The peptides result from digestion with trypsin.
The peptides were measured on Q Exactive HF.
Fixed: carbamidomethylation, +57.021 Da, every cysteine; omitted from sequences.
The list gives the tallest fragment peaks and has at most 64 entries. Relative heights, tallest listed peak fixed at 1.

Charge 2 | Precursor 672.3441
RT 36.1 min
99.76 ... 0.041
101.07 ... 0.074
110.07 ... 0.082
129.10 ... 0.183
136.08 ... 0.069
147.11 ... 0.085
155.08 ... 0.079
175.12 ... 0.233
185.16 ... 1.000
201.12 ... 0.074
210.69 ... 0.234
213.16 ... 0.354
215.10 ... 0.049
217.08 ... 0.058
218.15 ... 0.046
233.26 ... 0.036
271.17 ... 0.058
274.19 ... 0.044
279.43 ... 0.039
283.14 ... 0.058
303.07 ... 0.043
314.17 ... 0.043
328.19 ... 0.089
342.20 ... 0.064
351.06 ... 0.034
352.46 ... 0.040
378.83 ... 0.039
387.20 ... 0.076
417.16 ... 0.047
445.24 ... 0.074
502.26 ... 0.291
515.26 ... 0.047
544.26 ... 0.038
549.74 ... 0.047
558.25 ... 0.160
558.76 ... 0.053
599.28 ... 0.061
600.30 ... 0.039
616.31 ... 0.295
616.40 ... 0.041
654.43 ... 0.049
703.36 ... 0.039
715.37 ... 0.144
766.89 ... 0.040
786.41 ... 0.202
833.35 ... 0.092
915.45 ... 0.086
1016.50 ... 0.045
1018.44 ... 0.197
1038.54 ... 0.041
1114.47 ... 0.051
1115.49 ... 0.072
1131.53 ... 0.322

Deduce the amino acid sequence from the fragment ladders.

Precursor: m/z 672.3441; charge: 2+; neutral mass: 1342.674 Da.

y series from the C-terminal end, starting value H2O + H+ (19.018):
y1 147.11: +128.09 = K
y? 445.24: +298.13 = residues not identified by this step
y? 502.26: +57.02 = G
y? 616.31: +114.05 = N
y? 715.37: +99.06 = V
y? 786.41: +71.04 = A
y? 915.45: +129.04 = E
y? 1016.50: +101.05 = T
y? 1131.53: +115.03 = D
Final y -> MH+: 212.15 = maybe L/I + V; order not shown

b-ion ladder, read starting at the N-terminus, from a single proton (1.007):
b2 213.16: +212.15 = maybe L/I + V; order not shown
b3 328.19: +115.03 = D

The steps fix (212.15 Da)DTEAVNG(298.13 Da)K, where a mass stands for residues that they leave open.

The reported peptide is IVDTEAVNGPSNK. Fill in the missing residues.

212.15 Da is IV, whose residues add up to 212.152.
298.13 Da is PSN, whose residues add up to 298.128.
Whole peptide: calculated 1342.673 Da, measured 1342.674.

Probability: 99%
Ions assigned:
- 129.10: y1-H2O
- 147.11: y1
- 155.08: int(GP)
- 185.16: a2
- 213.16: b2
- 215.10: int(VD)
- 217.08: int(DT)
- 328.19: b3
- 417.16: int(DTEA)
- 445.24: y4
- 502.26: y5
- 599.28: y6-NH3
- 616.31: y6
- 715.37: y7
- 786.41: y8
- 915.45: y9
- 1016.50: y10
- 1131.53: y11